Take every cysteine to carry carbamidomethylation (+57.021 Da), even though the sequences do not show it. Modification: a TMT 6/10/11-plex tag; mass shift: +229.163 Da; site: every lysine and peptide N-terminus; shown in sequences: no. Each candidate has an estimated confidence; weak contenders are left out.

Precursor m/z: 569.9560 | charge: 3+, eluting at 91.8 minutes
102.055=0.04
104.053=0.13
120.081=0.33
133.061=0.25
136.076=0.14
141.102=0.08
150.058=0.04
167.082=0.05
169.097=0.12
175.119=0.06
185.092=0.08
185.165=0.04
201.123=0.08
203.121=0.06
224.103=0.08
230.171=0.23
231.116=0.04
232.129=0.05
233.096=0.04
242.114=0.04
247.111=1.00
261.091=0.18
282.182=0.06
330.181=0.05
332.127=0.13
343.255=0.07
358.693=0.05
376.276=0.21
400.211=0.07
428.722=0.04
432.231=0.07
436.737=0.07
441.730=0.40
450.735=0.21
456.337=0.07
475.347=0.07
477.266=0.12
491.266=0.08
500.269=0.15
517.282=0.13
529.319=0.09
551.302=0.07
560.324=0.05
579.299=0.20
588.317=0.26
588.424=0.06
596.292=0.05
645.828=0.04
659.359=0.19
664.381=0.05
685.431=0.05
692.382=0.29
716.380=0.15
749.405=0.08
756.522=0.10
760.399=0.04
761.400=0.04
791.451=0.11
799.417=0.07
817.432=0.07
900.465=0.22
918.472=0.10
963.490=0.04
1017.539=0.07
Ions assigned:
102.055 → immonium E
104.053 → immonium M
150.058 → y1
230.171 → whole tag
247.111 → y2
282.182 → int AIP
332.127 → int MEA
517.282 → b3
560.324 → a4
588.317 → b4
659.359 → b5
716.380 → b6
799.417 → b7-H2O
817.432 → b7
900.465 → b8-H2O
918.472 → b8
1017.539 → b9
Top hit: GTEAAGTTVMEAIPM [0.99]
Modified residues: only the fixed ones
Monoisotopic mass: 1706.8422 Da
Precursor mass error: +2.3 ppm
Intensity explained: 38%
Backbone bonds with an ion: 9 of 14
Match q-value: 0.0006
Source protein: Serpin domain-containing protein (SERPINA4, A0ABI7Y024)
Position in protein: 435-449
Species: Felis catus
Precursor neutral mass: 1706.846 Da
Order taken from the database: G1-E3, M10-I13

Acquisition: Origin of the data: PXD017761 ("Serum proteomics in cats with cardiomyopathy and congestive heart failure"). The material is from Felis catus. The sample: material: serum. Proteolysis: trypsin. The spectra were recorded on Q Exactive.